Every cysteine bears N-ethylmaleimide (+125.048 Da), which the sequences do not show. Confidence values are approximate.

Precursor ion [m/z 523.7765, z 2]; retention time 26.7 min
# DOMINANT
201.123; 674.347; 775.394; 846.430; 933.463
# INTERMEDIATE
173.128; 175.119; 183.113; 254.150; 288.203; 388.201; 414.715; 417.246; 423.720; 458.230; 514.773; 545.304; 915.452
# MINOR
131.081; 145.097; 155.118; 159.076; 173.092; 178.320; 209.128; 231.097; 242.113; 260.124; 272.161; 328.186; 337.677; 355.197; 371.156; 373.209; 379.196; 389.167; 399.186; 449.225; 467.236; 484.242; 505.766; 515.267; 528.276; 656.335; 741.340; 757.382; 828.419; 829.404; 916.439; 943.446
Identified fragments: 175.12 = y1 +R; 288.20 = y2 +I; 417.25 = y3 +E; 545.30 = y4 +Q; 674.35 = y5 +E; 337.68 = y5^2; 775.39 = y6 +T; 388.20 = y6^2; 846.43 = y7 +A; 423.72 = y7^2; 933.46 = y8 +S; 467.24 = y8^2; 201.12 = b2 +IS; 272.16 = b3 +A; 373.21 = b4 +T; 528.28 = y4-17; 656.34 = y5-18; 757.38 = y6-18; 379.20 = y6-18^2; 828.42 = y7-18; 829.40 = y7-17; 414.72 = y7-18^2; 915.45 = y8-18; 916.44 = y8-17; 458.23 = y8-18^2; 183.11 = b2-18; 254.15 = b3-18; 355.20 = b4-18; 484.24 = b5-18; 741.34 = b7-18; 173.13 = a2; 514.77 = precursor-18^2; 515.27 = precursor-17^2; 131.08 = int(SA-28); 145.10 = int(AT-28); 159.08 = int(SA); 173.09 = int(AT); 231.10 = int(TE); 242.11 = int(SAT-18); 260.12 = int(SAT); 389.17 = int(SATE)
Potential peptides: {"ISATEQEIR": "very strong"}
Modifications: none
Molecular formula: C43H75N13O17
Mass error: -1.9 ppm
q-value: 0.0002
Neutral mass: 1045.538 Da
Order not shown by the fragments: none

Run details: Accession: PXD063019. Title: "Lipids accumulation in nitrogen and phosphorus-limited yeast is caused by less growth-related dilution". The study covers Yarrowia lipolytica and Rhodotorula toruloides. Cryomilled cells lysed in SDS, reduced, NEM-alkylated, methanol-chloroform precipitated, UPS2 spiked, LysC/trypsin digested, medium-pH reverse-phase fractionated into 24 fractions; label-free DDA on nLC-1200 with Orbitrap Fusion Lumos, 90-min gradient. Conditions of this sample: strain: IFO0880; material: cells; method: label-free data-dependent acquisition, Orbitrap Fusion Lumos. The proteins had been digested by trypsin. Fragmentation type: HCD.